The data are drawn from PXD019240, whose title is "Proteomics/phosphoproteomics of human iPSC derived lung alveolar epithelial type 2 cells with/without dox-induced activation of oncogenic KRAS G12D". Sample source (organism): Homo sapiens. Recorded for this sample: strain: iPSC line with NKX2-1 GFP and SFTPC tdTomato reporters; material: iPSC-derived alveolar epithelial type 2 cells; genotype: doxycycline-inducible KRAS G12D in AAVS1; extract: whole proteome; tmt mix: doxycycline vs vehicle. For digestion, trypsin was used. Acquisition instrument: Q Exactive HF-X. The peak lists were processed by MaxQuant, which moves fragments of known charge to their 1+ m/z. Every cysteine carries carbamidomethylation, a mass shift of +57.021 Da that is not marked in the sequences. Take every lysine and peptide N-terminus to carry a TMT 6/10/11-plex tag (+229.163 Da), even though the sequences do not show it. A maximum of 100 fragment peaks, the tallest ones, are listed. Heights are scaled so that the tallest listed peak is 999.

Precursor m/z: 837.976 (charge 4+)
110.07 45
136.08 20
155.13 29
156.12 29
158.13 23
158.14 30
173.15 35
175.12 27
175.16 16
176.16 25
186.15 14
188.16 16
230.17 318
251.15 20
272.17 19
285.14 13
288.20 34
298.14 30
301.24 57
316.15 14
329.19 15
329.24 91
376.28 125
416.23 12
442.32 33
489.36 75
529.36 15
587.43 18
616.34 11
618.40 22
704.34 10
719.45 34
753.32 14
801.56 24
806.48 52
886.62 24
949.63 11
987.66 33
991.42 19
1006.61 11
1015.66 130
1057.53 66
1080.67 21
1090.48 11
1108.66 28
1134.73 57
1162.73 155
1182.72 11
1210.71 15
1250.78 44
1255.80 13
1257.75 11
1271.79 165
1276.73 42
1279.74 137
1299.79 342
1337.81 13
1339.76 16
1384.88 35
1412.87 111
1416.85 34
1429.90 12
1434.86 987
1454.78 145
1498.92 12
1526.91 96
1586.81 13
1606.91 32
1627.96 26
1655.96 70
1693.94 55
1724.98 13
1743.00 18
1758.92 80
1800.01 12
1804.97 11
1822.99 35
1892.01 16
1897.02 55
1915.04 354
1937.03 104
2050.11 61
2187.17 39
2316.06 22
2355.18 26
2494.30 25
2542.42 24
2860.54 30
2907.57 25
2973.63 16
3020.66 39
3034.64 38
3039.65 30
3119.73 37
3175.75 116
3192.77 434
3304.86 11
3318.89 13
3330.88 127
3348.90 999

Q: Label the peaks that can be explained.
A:
* 110.07 = H immonium
* 230.17 = intact tag
* 251.15 = internal HL
* 285.14 = internal FH
* 301.24 = a1
* 329.24 = b1
* 376.28 = y1
* 442.32 = b2
* 489.36 = y2
* 529.36 = b3
* 618.40 = y3
* 719.45 = y4
* 806.48 = y5
* 886.62 = b4
* 987.66 = a5
* 1015.66 = b5
* 1134.73 = a6
* 1162.73 = b6
* 1250.78 = y7
* 1271.79 = a7
* 1299.79 = b7
* 1337.81 = y8
* 1384.88 = a8
* 1412.87 = b8
* 1416.85 = y9-H2O
* 1434.86 = y9
* 1498.92 = a9
* 1526.91 = b9
* 1606.91 = y11
* 1627.96 = a10
* 1655.96 = b10
* 1693.94 = y12
* 1724.98 = b11-H2O
* 1743.00 = b11
* 1800.01 = b12
* 1804.97 = y13-H2O
* 1822.99 = y13
* 1897.02 = b13-H2O
* 1915.04 = b13
* 1937.03 = y14
* 2050.11 = y15
* 2187.17 = y16
* 2860.54 = b20
* 2907.57 = y20
* 2973.63 = b21
* 3020.66 = y21
* 3348.90 = p

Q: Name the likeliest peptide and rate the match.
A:
1. VLSKEFHLNESGDPSSKSTEIK - confident, 99%